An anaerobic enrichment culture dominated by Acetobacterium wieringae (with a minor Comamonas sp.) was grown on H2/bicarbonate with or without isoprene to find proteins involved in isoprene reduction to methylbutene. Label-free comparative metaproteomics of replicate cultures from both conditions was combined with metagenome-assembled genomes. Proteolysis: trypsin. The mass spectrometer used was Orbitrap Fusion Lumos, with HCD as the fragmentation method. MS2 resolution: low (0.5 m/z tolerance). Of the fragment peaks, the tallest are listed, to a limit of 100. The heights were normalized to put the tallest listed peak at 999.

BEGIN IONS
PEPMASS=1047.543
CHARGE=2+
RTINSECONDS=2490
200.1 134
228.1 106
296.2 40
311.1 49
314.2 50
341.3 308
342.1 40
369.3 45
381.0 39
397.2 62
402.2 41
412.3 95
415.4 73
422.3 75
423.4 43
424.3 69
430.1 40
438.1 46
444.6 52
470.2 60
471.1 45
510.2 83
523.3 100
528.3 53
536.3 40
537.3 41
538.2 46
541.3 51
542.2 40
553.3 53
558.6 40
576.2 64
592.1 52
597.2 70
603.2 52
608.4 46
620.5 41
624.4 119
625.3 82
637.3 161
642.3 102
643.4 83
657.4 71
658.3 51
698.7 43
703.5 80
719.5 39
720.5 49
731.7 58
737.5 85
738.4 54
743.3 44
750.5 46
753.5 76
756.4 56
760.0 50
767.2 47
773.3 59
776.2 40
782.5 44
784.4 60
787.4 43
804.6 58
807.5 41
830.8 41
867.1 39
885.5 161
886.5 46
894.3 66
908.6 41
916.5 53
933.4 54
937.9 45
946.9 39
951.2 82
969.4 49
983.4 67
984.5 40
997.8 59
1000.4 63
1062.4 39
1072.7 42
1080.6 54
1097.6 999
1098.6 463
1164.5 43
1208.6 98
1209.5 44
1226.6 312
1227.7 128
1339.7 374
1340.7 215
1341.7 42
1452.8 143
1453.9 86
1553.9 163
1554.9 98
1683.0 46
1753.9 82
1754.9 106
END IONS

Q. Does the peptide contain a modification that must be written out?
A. No.

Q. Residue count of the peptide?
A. Peptide length = 19 residues.

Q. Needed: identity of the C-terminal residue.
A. Residue: lysine (K).

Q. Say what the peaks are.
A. 200.1 a2 | 228.1 b2 | 341.3 b3 | 412.3 b4 | 422.3 y4 | 523.3 y5 or b5-H2O | 541.3 b5 | 624.4 b6-H2O | 637.3 y6 | 642.3 b6 | 737.5 b7-H2O | 784.4 y7 | 885.5 y8 | 886.5 y8+i | 983.4 y9-NH3 | 984.5 y9-NH3+i | 1000.4 y9 | 1080.6 y10-NH3 | 1097.6 y10 | 1098.6 y10+i | 1208.6 y11-H2O | 1226.6 y11 | 1227.7 y11+i | 1339.7 y12 | 1340.7 y12+i | 1452.8 y13 | 1453.9 y13+i | 1553.9 y14 or b14-H2O | 1683.0 y15 | 1753.9 y16 | 1754.9 y16+i

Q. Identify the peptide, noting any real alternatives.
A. NLLAETILEPDTFNTGAFK
Reliability: almost certain

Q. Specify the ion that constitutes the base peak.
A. That peak, m/z 1097.6, is y10: the last 10 residues (PDTFNTGAFK), charge 1+.

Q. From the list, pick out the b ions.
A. b2, b3, b4, b5 and b6.

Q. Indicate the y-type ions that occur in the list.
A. y4, y6, y7, y8, y9, y10, y11, y12, y13, y15 and y16.

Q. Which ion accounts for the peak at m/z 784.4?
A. You are looking at y7 at m/z 784.4, which corresponds to the last 7 residues (FNTGAFK), charge 1+.